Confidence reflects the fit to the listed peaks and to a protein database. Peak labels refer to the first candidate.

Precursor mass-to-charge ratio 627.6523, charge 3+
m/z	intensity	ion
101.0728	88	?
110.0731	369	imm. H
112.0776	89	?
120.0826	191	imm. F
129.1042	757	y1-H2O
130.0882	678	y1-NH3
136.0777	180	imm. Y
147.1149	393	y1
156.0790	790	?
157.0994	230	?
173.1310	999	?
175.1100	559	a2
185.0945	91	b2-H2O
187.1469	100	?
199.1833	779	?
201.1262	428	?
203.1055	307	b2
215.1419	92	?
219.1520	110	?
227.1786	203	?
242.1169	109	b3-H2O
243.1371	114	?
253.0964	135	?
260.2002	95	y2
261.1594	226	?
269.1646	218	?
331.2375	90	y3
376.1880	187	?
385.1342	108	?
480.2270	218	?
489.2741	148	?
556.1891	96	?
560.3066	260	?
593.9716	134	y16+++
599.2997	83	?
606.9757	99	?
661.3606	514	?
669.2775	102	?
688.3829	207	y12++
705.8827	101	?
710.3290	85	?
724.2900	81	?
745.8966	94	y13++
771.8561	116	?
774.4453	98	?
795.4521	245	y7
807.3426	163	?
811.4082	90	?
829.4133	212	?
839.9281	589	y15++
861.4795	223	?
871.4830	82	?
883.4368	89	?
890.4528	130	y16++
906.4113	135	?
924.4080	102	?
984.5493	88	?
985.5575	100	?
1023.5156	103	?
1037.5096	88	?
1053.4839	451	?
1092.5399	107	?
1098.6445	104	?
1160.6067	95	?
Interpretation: TTGMDHDLSKGPFYAIK
P(correct): 0.99
Other candidates: nothing close
PTMs: none | Elemental formula: C84H129N21O26S | Explained intensity: 36% | Bond coverage: 8 of 16 | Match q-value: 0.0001 | Protein match: Flavocytochrome c (CKN69_03050, A0A5F0MG62) | Protein positions: 418-434 | Organism: Carnobacterium divergens

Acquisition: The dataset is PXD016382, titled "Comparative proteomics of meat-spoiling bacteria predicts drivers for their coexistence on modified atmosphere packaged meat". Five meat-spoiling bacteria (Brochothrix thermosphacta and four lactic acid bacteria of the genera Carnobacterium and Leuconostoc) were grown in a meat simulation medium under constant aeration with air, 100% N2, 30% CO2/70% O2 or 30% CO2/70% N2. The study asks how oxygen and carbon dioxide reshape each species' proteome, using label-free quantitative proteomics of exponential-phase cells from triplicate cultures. Sample details: material: bacterial cells; medium: meat simulation medium; time: exponential growth phase. The digestion used trypsin. MS/MS on Q Exactive HF-X, fragmentation by HCD.